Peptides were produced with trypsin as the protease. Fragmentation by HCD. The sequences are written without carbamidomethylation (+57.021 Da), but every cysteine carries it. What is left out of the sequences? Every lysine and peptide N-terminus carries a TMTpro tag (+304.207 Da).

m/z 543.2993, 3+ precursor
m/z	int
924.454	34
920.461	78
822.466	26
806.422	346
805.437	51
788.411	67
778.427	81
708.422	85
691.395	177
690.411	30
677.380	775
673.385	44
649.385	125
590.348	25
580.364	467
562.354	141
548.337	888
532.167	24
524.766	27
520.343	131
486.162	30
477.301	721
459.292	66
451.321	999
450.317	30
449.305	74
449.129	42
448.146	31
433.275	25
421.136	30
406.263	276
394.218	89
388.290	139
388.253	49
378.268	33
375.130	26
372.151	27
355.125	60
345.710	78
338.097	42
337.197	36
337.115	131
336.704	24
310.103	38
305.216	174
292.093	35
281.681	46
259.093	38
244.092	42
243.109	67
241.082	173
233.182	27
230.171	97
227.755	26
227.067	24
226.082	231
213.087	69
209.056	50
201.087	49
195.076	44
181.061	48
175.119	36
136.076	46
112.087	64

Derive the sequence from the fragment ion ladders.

Precursor: m/z 543.2993; charge: 3+; neutral mass: 1626.876 Da.

y ladder as read from the C-terminus, with water plus a proton (19.018) as the base:
y1 451.321: +432.303 = K(+304.21)
y2 580.364: +129.043 = E
y3 708.422: +128.058 = Q
y4 822.466: +114.044 = N
MH+ minus the last y ion: 805.42 = an unassigned stretch

b ladder as read from the N-terminus, with a proton (1.007) as the base:
b1 406.263: +405.256 = T with the terminal +304.21
b2 477.301: +71.038 = A
b3 548.337: +71.036 = A
b4 677.380: +129.043 = E
b5 806.422: +129.042 = E
b6 920.461: +114.039 = N
Gap from the last b ion to MH+ - H2O: 689.41 = an unassigned stretch

Match: TAAEENQEK, calculated mass 1626.871 Da.

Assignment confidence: confident, 99%
Annotated peaks:
- internal AE, 201.087
- internal EN-H2O, 226.082
- internal EE-H2O, 241.082
- internal NQ, 243.109
- internal EN, 244.092
- internal EE, 259.093
- y2-H2O 2+, 281.681
- whole tag, 305.216
- y3-H2O 2+, 345.710
- internal ENQ, 372.151
- a1, 378.268
- b1, 406.263
- a2, 449.305
- y1, 451.321
- b2-H2O, 459.292
- b2, 477.301
- a3, 520.343
- b3, 548.337
- y2-H2O, 562.354
- y2, 580.364
- a4, 649.385
- b4, 677.380
- y3-H2O, 690.411
- y3-NH3, 691.395
- y3, 708.422
- a5, 778.427
- b5-H2O, 788.411
- y4-NH3, 805.437
- b5, 806.422
- y4, 822.466
- b6, 920.461